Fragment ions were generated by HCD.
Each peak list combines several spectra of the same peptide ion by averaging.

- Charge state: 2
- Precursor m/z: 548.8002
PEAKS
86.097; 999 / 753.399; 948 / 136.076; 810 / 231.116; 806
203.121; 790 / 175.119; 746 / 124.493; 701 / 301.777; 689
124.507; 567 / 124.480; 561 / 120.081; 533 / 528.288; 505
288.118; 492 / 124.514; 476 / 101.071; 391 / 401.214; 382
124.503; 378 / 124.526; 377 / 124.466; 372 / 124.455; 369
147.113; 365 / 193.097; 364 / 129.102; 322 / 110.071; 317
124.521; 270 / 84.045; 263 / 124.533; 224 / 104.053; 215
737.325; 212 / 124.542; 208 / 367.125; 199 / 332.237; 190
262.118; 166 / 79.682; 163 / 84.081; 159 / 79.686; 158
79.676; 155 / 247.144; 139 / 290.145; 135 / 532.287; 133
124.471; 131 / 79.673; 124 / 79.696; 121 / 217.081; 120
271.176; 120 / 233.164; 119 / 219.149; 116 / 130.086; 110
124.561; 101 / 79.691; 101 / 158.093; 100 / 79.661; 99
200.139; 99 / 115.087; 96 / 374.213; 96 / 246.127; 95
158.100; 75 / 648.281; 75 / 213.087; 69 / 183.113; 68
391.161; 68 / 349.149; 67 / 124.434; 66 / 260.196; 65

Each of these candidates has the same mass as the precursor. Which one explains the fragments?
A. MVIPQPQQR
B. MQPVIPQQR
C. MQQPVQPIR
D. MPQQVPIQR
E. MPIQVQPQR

(A)
Counting the matched b and y ions gives 4 for A, 2 for B, 1 for C, 1 for D and 2 for E.

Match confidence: 99%
What each peak is: y1 175.119; y4 528.288; y6 753.399; b2 231.116; y1-NH3 158.093; a2 203.121; immonium Q-NH3 84.045; immonium L/I 86.097; immonium Q 101.071; immonium M 104.053